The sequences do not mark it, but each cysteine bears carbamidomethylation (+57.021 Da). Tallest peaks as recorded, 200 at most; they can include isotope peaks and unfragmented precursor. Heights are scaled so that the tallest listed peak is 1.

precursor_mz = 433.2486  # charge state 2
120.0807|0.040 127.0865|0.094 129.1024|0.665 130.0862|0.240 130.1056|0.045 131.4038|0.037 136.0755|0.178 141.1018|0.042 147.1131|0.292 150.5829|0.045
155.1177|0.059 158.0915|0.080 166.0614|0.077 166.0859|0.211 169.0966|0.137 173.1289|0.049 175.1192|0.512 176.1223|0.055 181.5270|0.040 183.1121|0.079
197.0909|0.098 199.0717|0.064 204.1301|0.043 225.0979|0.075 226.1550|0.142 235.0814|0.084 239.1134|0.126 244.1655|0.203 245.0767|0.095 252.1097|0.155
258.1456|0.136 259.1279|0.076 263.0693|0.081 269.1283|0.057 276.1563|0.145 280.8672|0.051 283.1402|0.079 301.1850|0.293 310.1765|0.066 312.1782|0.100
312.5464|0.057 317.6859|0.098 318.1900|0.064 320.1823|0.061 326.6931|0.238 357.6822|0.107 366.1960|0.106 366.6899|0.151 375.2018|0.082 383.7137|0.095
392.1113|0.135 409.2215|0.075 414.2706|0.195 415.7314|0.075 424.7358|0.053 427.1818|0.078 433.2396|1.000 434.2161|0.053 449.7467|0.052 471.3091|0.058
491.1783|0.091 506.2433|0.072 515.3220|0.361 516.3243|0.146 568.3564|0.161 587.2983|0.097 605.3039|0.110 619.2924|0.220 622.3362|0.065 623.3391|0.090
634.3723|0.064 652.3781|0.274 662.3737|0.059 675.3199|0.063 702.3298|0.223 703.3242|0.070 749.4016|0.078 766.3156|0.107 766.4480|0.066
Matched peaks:
147.11: y1 +K
244.17: y2 +P
301.19: y3 +G
414.27: y4 +L
515.32: y5 +T
652.38: y6 +H
326.69: y6++
383.71: y7++ +N
622.34: b6
129.10: y1-H2O
130.09: y1-NH3
226.16: y2-H2O
634.37: y6-H2O
317.69: y6-H2O++
749.40: y7-NH3
375.20: y7-NH3++
197.09: b2-NH3
605.30: b6-NH3
424.74: precursor-NH3++
409.22: internal HTLG
130.11: y1-H2O 13C
318.19: y6-H2O++ 13C
516.32: y5 13C
Likeliest peptide: VNHTLGPK (prob. 99%)
Molecular formula: C38H64N12O11 | Monoisotopic mass: 864.4818 Da | Error: +1.0 ppm | Explained intensity: 38% | Bonds covered: 7 of 7 | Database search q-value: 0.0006 | Source protein: General transcription factor 3C polypeptide 1 (GTF3C1, Q12789) | Position in protein: 1482-1489 | Organism: Homo sapiens | Stretches of unproven order: none

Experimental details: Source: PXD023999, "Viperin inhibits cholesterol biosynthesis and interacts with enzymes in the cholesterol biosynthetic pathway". Species of origin: Homo sapiens. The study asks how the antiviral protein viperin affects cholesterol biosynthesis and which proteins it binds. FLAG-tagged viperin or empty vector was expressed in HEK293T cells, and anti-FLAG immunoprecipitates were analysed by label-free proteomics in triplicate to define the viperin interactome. Conditions of this sample: strain: HEK293T; material: cells; genotype: 3x-FLAG-viperin overexpression; treatment: anti-FLAG pull-down; extract: anti-FLAG immunoprecipitation. Enzymatic digestion was performed using trypsin. Fragmentation: HCD; instrument: Orbitrap Fusion.